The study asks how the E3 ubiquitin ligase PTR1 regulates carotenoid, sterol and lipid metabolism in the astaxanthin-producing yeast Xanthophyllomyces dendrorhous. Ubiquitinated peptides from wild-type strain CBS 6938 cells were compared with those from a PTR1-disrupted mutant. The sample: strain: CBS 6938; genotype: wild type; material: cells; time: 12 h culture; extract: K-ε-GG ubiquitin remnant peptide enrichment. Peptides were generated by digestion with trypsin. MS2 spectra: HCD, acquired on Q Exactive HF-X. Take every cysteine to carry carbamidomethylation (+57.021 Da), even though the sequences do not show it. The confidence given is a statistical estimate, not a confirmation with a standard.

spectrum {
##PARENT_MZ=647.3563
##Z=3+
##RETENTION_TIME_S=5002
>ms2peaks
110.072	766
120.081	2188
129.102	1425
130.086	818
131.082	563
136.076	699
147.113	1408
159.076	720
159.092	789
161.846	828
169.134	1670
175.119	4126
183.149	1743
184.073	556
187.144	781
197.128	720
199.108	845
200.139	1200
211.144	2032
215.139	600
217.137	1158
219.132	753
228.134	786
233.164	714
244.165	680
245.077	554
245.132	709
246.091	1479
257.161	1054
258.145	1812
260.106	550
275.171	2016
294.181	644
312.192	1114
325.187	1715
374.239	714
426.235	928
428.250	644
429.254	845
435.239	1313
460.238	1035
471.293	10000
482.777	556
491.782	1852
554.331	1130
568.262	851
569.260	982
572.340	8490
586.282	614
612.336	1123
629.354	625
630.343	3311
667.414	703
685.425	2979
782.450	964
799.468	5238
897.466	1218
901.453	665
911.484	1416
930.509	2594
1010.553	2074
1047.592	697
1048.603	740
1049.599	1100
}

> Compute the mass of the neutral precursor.
Evaluating 3 × (m/z − 1.00728) gives 1939.047 Da.

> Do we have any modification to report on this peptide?
Yes, the peptide carries a diglycine remnant of ubiquitin on K5.

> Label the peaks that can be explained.
147.113 -> y1, 275.171 -> y2, 374.239 -> y3, 471.293 -> y4, 572.340 -> y5, 685.425 -> y6, 799.468 -> y7, 930.509 -> y8, 211.144 -> b2, 312.192 -> b3, 667.414 -> b5, 911.484 -> b7, 1010.553 -> b8, 129.102 -> y1-H2O, 130.086 -> y1-NH3, 257.161 -> y2-H2O, 258.145 -> y2-NH3, 554.331 -> y5-H2O, 294.181 -> b3-H2O, 183.149 -> a2, 169.134 -> PV-CO internal, 187.144 -> TL-CO internal, 197.128 -> PV internal, 199.108 -> PT internal, 200.139 -> NI-CO internal, 215.139 -> TL internal, 228.134 -> NI internal, 245.077 -> DE internal, 246.091 -> MN internal, 325.187 -> PVQ internal, 426.235 -> NITP internal, 586.282 -> K[GG]DEV internal

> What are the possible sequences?
LPTLK[GG]DEVMNITPVQK [confident, 99%]

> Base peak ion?
m/z 471.293 = y4; the last 4 residues (PVQK), charge 1+.

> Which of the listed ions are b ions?
b2, b3, b5, b7 and b8.

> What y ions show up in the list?
y1, y2, y3, y4, y5, y6, y7 and y8.

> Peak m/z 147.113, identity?
The peak at m/z 147.113 belongs to y1, i.e. the last residue (K), charge 1+.